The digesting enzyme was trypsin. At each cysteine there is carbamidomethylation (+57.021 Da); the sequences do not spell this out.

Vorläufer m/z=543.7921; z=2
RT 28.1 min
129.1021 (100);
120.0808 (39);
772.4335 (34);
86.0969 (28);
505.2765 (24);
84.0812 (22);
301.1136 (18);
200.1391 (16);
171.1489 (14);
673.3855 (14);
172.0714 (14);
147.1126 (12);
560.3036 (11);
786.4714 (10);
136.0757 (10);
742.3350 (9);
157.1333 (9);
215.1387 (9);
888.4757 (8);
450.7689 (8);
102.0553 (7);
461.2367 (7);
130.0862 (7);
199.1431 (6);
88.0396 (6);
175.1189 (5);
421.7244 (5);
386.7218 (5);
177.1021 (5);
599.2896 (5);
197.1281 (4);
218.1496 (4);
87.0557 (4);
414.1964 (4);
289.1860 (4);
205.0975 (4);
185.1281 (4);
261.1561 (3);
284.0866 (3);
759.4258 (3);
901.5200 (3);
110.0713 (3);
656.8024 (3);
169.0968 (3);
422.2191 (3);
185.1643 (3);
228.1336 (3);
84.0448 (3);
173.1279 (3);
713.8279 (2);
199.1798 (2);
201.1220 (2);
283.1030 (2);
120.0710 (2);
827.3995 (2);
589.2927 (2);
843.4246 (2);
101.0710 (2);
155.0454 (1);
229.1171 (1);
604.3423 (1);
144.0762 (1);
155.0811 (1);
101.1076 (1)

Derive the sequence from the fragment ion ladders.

Precursor m/z 543.7921 at 2+ works out to 1085.570 Da neutral mass.

y ions in order from the C-terminus, measured from water plus a proton (19.018):
y1 147.1126: +128.0948 = K
y2 218.1496: +71.0370 = A
y3 289.1860: +71.0364 = A
y5 461.2367: +172.0507 = a gap, perhaps D + G
y6 560.3036: +99.0669 = V
y7 673.3855: +113.0819 = L/I
y8 786.4714: +113.0859 = L/I
Beyond the last y ion, up to the whole peptide (MH+): 300.11 = a gap, perhaps H + Y, or N + W

Reading from the N-terminal end, the b series starts at a proton (1.007):
b2 172.0714: +171.0641 = a gap, perhaps G + N
b3 301.1136: +129.0422 = E
b4 414.1964: +113.0828 = L/I

Partial sequence: [171.0641]ELLV[172.0507]AAK. Any L could be I.

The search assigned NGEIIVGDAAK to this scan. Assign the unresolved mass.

- NG: calculated 171.064, observed 171.0641
- GD: calculated 172.048, observed 172.0507
Its calculated mass is 1085.572 Da, and the precursor gives 1085.570.

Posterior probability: 99%
Fragment annotation: 84.0448 [imm E-H2O], 84.0812 [imm K-NH3], 86.0969 [imm L/I], 87.0557 [a1], 88.0396 [imm D], 101.1076 [imm K], 102.0553 [imm E], 129.1021 [y1-H2O], 130.0862 [y1-NH3], 144.0762 [a2], 147.1126 [y1], 155.0454 [b2-NH3], 172.0714 [b2], 200.1391 [y2-H2O], 201.1220 [y2-NH3], 218.1496 [y2], 283.1030 [b3-H2O], 284.0866 [b3-NH3], 289.1860 [y3], 301.1136 [b3], 414.1964 [b4], 461.2367 [y5], 560.3036 [y6], 673.3855 [y7], 786.4714 [y8]
Likely interfering peptide: LAKPAVPFGGK/2 at m/z 542.83, with 185.1281 [b2], 261.1561 [y3], 505.2765 [y5], 604.3423 [y6], 772.4335 [y8]